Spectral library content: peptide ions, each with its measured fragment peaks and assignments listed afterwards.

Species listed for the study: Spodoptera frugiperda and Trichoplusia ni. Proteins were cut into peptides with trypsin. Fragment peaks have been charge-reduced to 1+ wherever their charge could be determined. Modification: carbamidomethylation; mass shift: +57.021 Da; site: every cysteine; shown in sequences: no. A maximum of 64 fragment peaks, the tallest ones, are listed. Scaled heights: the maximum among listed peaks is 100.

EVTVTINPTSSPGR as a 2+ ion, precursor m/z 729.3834
110.072	9	?
120.081	6	?
129.066	4	?
129.102	9	?
136.076	14	?
143.118	4	?
147.113	4	?
155.118	3	?
173.129	21	?
175.119	13	y1
183.113	21	?
187.144	9	int TI-CO
197.128	4	int TI-H2O
201.123	64	a2
211.108	16	b2-H2O
215.139	8	int TI
216.098	8	?
228.134	5	int IN
229.118	24	b2
230.081	4	?
243.134	4	?
257.125	7	?
267.113	4	?
272.172	14	?
284.161	24	?
294.145	27	?
295.111	6	?
302.171	14	a3
312.155	54	b3-H2O
326.171	4	?
329.192	18	y3
330.165	20	b3
365.218	8	?
383.229	10	?
393.214	5	?
395.191	5	?
397.245	5	?
411.224	13	b4-H2O
413.203	5	?
416.225	9	y4
494.261	19	?
503.258	7	y5
508.276	6	?
512.272	16	b5-H2O
549.263	4	?
604.304	6	y6
607.345	4	?
683.344	4	y7-H2O
684.335	6	y7-NH3
701.357	100	y7
763.358	4	?
797.386	4	y8-H2O
798.377	9	y8-NH3
815.400	88	y8
826.369	5	?
926.420	7	?
928.485	43	y9
943.438	4	?
985.505	5	?
1011.517	6	y10-H2O
1029.532	83	y10
1089.484	7	?
1128.603	18	y11
1229.650	22	y12
Est. probability: 99%